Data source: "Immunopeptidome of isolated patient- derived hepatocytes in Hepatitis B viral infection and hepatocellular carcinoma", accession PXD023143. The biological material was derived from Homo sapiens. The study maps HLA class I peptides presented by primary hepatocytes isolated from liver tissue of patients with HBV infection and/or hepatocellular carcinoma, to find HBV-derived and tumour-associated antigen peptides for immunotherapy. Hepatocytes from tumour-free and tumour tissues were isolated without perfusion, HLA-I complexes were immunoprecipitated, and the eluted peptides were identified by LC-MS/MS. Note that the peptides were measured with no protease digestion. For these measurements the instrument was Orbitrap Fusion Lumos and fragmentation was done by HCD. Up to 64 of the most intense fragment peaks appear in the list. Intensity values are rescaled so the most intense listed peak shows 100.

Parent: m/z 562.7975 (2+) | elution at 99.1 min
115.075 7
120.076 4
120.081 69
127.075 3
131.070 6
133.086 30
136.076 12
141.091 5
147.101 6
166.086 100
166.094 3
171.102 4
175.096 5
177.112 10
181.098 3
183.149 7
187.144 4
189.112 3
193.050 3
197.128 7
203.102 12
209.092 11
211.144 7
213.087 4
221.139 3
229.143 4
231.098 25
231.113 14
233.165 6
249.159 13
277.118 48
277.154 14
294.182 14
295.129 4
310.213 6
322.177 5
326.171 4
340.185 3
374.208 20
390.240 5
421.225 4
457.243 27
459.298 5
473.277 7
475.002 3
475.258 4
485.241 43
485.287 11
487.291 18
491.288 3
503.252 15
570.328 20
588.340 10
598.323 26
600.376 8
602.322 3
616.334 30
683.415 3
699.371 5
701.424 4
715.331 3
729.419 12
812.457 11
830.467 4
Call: EPIYIITEF
Reliability: 0.99
Runners-up: none in contention
Elemental formula: C55H81N9O16; Theoretical neutral mass: 1123.5801 Da; Error: +0.3 ppm; Matched intensity: 69%; Bonds covered: 6 of 8; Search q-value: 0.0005; Species: Homo sapiens
What each peak is: 166.086 -> y1 | 120.081 -> F immonium | 277.118 -> y2-H2O | 485.241 -> b4-H2O | 616.334 -> b5 | 598.323 -> b5-H2O | 231.098 -> int TE | 374.208 -> int PIY | 487.291 -> int PIYI | 503.252 -> b4 | 277.154 -> int IY | 249.159 -> int IY-CO | 729.419 -> b6 | 136.076 -> Y immonium | 203.102 -> int TE-CO | 812.457 -> b7-H2O | 209.092 -> b2-H2O | 588.340 -> a5 | 600.376 -> int PIYII | 211.144 -> int PI | 183.149 -> int PI-CO | 390.240 -> int IYI | 322.177 -> b3-H2O | 213.087 -> int TE-H2O | 475.258 -> a4 | 295.129 -> y2 | 701.424 -> a6 | 830.467 -> b7 | 340.185 -> b3 | 491.288 -> int YIIT